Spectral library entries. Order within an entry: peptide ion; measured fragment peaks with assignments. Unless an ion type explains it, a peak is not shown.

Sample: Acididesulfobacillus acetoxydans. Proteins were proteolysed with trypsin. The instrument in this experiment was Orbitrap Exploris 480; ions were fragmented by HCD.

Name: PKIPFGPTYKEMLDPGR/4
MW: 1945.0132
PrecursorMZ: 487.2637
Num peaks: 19
120.081 14 imm. F
165.101 12 y3(2+)
175.120 9 y1
226.156 12 b2
232.142 4 y2
329.195 100 y3
339.241 15 b3
436.222 11 y11(3+)
436.555 11 y11(3+)+i
444.221 14 y4
473.247 5 y8(2+)
554.777 5 y9(2+)
557.306 8 y5
605.305 9 y10(2+)
640.385 7 b6
653.827 7 y11(2+)
682.343 9 y12(2+)
695.367 5 b12(2+)
817.392 11 y7
Confidence in the match: 99%